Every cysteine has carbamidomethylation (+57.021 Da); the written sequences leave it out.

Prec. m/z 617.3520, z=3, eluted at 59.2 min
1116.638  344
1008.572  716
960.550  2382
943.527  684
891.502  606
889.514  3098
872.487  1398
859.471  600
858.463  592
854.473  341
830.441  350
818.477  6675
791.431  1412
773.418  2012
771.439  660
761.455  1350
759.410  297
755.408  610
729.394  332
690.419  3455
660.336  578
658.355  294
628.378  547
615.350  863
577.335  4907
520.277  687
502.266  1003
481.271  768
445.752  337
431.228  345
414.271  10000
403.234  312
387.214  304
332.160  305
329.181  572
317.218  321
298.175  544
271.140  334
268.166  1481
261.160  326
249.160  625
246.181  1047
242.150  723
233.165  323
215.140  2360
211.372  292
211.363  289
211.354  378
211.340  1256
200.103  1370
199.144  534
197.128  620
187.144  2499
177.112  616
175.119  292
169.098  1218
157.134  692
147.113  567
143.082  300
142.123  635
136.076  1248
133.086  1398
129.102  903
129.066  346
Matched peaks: [(147.113, "y1 +K"), (246.181, "y2 +V"), (317.218, "y3 +A"), (414.271, "y4 +P"), (577.335, "y5 +Y"), (690.419, "y6 +L"), (761.455, "y7 +A"), (818.477, "y8 +G"), (889.514, "y9 +A"), (960.550, "y10 +A"), (1116.638, "y12 +GV"), (215.140, "b2 +LT"), (520.277, "b5 +FGT"), (791.431, "b8 +ITG"), (129.102, "y1-18"), (197.128, "b2-18"), (502.266, "b5-18"), (615.350, "b6-18"), (773.418, "b8-18"), (872.487, "b9-18"), (943.527, "b10-18"), (187.144, "a2"), (129.066, "internal-AG"), (143.082, "internal-AA"), (169.098, "internal-PA"), (200.103, "internal-AAG"), (242.150, "internal-VAA"), (268.166, "internal-PAV"), (271.140, "internal-AAGA"), (329.181, "internal-TGVA"), (332.160, "internal-YPA"), (431.228, "internal-YPAV"), (136.076, "imm(Y)")]
Candidate: LTFGTITGVAAGALYPAVK
Conf.: 0.99
Alternative assignments: none found
Intensity explained: 78%
Cleavages seen: 14 of 18
Species: Synechocystis sp.
Precursor neutral mass: 1849.034 Da
Cleavage: one end was not made by the enzyme
Order not shown by the fragments: L1-T2, F3-T5, I6-T7

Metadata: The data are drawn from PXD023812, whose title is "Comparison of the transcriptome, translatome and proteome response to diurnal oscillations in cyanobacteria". Species of origin: Synechocystis sp. PCC 6803 substr. GT-I. Conditions of this sample: strain: PCC 6803 substrain GT-I; material: cells; medium: BG-11; setting: turbidostat photobioreactor, artificial day-night light regime, 7% CO2. The sample was digested using trypsin. The instrument in this experiment was Q Exactive HF; ions were fragmented by HCD.